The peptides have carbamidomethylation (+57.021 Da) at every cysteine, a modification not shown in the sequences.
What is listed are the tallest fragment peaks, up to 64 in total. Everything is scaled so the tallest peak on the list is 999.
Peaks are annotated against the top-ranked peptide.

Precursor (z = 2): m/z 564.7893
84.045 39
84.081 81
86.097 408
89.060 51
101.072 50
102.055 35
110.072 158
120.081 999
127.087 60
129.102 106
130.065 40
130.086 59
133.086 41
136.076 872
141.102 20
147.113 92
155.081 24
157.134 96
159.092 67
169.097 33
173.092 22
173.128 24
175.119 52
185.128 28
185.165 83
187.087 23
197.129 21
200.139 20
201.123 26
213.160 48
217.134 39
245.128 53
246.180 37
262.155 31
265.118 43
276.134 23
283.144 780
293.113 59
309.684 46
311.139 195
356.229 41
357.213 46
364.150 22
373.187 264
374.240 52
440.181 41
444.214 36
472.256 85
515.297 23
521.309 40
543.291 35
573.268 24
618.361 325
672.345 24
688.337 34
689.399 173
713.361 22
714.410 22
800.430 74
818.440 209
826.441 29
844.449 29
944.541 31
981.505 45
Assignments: 147.113 y1, 246.180 y2, 374.240 y3, 521.309 y4, 618.361 y5, 309.684 y5²⁺, 689.399 y6, 818.440 y7, 981.505 y8, 311.139 b2, 440.181 b3, 129.102 y1-H2O, 130.086 y1-NH3, 356.229 y3-H2O, 357.213 y3-NH3, 800.430 y7-H2O, 283.144 a2, 141.102 AP-CO internal, 169.097 AP internal, 217.134 PF-CO internal, 245.128 PF internal, 265.118 YE-CO internal, 276.134 FQ internal, 293.113 YE internal, 364.150 YEA internal, 373.187 PFQ internal, 472.256 PFQV internal, 84.045 E-H2O immonium, 84.081 K-NH3 immonium, 101.072 Q immonium, 102.055 E immonium, 120.081 F immonium, 136.076 Y immonium
ID: FYEAPFQVK
Confidence: 0.99
Lower-ranked matches: n/a
Modifications: none; Elemental formula: C56H77N11O14; Theoretical neutral mass: 1127.5651 Da; Error: -1.0 ppm; Share of listed intensity explained: 76%; Cleavages seen: 8 of 8; From protein: ATPase AAA-type core domain-containing protein (MXAN_2986, Q1D828); Precursor neutral mass: 1127.564 Da; Order taken from the database: none

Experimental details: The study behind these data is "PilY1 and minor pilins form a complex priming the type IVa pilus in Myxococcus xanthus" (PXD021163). The sample was sourced from Myxococcus xanthus DK 1622. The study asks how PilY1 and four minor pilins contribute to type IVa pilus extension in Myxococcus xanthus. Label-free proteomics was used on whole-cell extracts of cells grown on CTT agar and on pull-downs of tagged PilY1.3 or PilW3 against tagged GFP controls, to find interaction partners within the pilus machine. Experimental condition: strain: DK1622 derivative. enzyme=trypsin. Instrument of acquisition: Q Exactive.